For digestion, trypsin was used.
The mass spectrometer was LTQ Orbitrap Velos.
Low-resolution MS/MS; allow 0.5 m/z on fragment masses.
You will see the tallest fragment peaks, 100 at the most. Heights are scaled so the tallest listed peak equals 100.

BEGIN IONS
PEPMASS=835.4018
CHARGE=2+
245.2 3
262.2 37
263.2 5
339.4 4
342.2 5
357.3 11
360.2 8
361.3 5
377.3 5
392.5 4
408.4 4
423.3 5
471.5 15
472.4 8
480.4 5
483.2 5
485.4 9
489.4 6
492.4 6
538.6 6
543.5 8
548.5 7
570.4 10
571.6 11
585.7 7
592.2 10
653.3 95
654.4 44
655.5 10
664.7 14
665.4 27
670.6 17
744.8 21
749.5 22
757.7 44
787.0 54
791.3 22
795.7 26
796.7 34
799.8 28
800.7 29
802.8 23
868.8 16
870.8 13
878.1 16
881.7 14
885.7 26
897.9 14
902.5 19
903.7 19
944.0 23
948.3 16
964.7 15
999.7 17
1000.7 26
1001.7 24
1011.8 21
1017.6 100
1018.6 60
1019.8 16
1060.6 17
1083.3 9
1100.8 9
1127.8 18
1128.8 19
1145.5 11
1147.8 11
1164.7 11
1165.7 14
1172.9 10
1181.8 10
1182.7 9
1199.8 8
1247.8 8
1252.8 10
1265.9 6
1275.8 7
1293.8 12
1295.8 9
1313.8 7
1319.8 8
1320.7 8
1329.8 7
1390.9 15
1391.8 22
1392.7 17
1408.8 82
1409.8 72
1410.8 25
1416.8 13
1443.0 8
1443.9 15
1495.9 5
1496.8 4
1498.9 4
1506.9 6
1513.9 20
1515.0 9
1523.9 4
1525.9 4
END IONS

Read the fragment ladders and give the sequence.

The precursor ion at m/z 835.4018 carries charge 2+, so its neutral mass is 1668.789 Da.

For the y series, read from the C-terminus and start from water plus a proton (19.018):
y2 262.2: +243.2 = possibly D + K/Q, or E + N, or G + W, or R + S (order not shown)
y3 377.3: +115.1 = D
y5 653.3: +276.0 = possibly E + F, or E + M(+15.99), or L/I + Y (order not shown)
y? 1319.8: +666.5 = a stretch that the mass alone does not identify
y? 1416.8: +97.0 = P
y? 1513.9: +97.1 = P
The last y ion falls 155.9 short of MH+, which corresponds to R

b fragments, read from the N-terminus, starting with one proton (1.007):
b? 408.4: +407.4 = a stretch that the mass alone does not identify
b? 571.6: +163.2 = Y
b? 902.5: +330.9 = a stretch that the mass alone does not identify
b? 1017.6: +115.1 = D
b? 1164.7: +147.1 = F
b? 1293.8: +129.1 = E
b? 1408.8: +115.0 = D
From the last b ion to the whole peptide (MH+ - H2O): 243.0 = possibly D + K/Q, or E + N, or G + W, or R + S (order not shown)

From b 408.4, y 1319.8 and the neutral mass: 57.4 = G

Reading, N- to C-terminus: RPPGY(330.9 Da)DFED(243.2 Da) (unresolved stretches are given as masses).

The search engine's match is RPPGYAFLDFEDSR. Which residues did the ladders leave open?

330.9 = AFL (calculated 331.190)
243.2 = SR (calculated 243.133)
The peptide's calculated mass is 1668.790 Da.

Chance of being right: 99%
Interpreted peaks: 245.2 (y2-NH3), 262.2 (y2), 360.2 (y3-NH3), 377.3 (y3), 408.4 (b4), 489.4 (y4-NH3), 543.5 (a5), 571.6 (b5), 653.3 (y5), 654.4 (y5 13C), 757.7 (y13++), 902.5 (b8), 1017.6 (b9), 1018.6 (b9 13C), 1164.7 (b10), 1275.8 (b11-H2O), 1293.8 (b11), 1319.8 (y11), 1320.7 (y11 13C), 1408.8 (b12), 1409.8 (b12 13C), 1416.8 (y12), 1513.9 (y13), 1515.0 (y13 13C)